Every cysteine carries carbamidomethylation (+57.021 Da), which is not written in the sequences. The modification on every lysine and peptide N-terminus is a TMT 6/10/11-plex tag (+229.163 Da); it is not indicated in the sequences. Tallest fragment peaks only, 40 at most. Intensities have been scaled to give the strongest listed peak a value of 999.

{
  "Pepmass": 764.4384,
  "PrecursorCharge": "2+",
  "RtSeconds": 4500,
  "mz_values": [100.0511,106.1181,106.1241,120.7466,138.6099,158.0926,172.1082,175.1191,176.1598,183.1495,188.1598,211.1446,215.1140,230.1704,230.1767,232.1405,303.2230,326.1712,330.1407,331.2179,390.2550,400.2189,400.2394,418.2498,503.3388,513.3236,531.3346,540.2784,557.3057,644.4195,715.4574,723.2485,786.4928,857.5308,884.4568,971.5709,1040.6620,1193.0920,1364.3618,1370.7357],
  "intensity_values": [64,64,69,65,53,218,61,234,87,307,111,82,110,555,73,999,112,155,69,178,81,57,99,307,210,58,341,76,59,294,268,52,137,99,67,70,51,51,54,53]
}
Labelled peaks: 175.1191 is y1 +R, 232.1405 is y2 +G, 557.3057 is y5 +PIN[Deamidated], 884.4568 is y9, 331.2179 is b1 +T, 418.2498 is b2 +S, 531.3346 is b3 +I, 644.4195 is b4 +L, 715.4574 is b5 +A, 786.4928 is b6 +A, 857.5308 is b7 +A, 971.5709 is b8 +N, 158.0926 is y1-17, 215.1140 is y2-17, 330.1407 is y3-17, 540.2784 is y5-17, 400.2394 is b2-18, 513.3236 is b3-18, 303.2230 is a1, 390.2550 is a2, 503.3388 is a3, 183.1495 is PI-28 internal, 211.1446 is PI internal, 326.1712 is PIN[Deamidated] internal, 230.1704 is whole tag
Potential peptides:
1. TSILAAANPIN[Deamidated]GR - 99%
Chemical formula: C63[13C]4H115N18[15N]O21
Error: +0.2 ppm
Backbone bonds with an ion: 10 of 12
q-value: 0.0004
Residues the ladder does not order: P9-N11

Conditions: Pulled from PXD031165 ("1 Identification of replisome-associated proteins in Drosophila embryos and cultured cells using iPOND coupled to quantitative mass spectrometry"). Organism: Drosophila melanogaster. Conditions of this sample: material: whole embryos; time: 3-5 h after egg laying (post-MZT); extract: iPOND streptavidin pull-down of EdU-labelled nascent chromatin; multiplexed conditions: EdU pulse and thymidine chase replicates. Digestion enzyme: trypsin. Precursor fragmentation: HCD.